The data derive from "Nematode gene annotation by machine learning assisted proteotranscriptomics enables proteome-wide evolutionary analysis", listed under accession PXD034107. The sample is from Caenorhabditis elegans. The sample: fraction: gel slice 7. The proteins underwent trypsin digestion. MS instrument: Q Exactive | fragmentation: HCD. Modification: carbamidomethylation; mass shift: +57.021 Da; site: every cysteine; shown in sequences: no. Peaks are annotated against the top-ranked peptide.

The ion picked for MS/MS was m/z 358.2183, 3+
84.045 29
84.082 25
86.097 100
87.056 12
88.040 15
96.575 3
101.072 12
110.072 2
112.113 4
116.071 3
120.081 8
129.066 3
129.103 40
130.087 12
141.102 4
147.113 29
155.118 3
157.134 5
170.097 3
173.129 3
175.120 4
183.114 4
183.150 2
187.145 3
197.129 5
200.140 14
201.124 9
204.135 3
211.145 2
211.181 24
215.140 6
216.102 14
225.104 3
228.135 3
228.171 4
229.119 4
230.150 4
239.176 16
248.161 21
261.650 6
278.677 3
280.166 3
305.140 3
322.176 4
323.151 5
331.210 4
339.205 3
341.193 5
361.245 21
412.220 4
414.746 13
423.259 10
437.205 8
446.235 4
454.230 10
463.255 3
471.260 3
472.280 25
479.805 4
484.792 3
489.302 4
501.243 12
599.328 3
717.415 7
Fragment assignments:
* 147.11 = y_1 +K
* 248.16 = y_2 +T
* 361.25 = y_3 +L
* 489.30 = y_4 +Q
* 717.42 = y_6 +DL
* 423.26 = y_7²⁺ +K
* 479.81 = y_8²⁺ +L
* 228.14 = b_2 +NL
* 471.26 = b_4 +KD
* 129.10 = y_1-H2O
* 130.09 = y_1-NH3
* 230.15 = y_2-H2O
* 116.07 = y_2-NH3²⁺
* 472.28 = y_4-NH3
* 414.75 = y_7-NH3²⁺
* 339.21 = b_3-NH3
* 454.23 = b_4-NH3
* 87.06 = a_1
* 200.14 = a_2
* 187.15 = internal LT-CO
* 197.13 = internal LT-H2O
* 201.12 = internal DL-CO
* 215.14 = internal LT
* 229.12 = internal DL
* 84.05 = Q-NH3 immonium
* 84.08 = K-NH3 immonium
* 86.10 = L/I immonium
* 88.04 = D immonium
* 101.07 = Q immonium
Peptide call: NLKDLQLTK (99%)
Modifications: none
Intensity explained: 71%
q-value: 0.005
From protein: Large ribosomal subunit protein eL14 (rpl-14, Q9XVE9)
Measured neutral mass: 1071.633 Da